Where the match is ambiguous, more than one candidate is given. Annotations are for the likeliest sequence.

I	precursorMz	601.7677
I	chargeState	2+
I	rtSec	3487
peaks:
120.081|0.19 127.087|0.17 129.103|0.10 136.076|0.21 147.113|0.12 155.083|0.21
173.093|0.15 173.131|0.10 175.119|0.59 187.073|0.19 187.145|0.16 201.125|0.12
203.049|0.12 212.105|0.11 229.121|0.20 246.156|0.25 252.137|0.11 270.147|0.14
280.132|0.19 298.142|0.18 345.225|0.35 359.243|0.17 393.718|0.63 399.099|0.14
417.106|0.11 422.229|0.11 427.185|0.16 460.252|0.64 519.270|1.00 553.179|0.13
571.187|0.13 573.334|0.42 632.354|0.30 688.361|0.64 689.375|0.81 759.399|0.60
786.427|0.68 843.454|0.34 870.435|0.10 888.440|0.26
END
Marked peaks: internal GP-28 at 127.09 | internal GP at 155.08 | y1 at 175.12 | internal EG at 187.07 | a2 at 203.05 | internal GPG at 212.11 | y2 at 246.16 | y3 at 359.24 | y7(2+) at 393.72 | b4-18 at 399.10 | b4 at 417.11 | y8(2+) at 422.23 | y4 at 519.27 | b6 at 571.19 | y5 at 632.35 | y6 at 689.38 | y7 at 786.43 | y8 at 843.45
Candidate sequences:
1. C[Pyro-carbamidomethyl]SEGPGLC[Carbamidomethyl]LAR (70%)
Observed mass: 1201.521 Da

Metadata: Taxon: Homo sapiens. The sample: material: laser-microdissected kidney biopsy tissue (FFPE); clinical group: idiopathic nephrotic syndrome. Proteins were digested with trypsin. Instrument used: Orbitrap Exploris 480. Fragmentation used: HCD.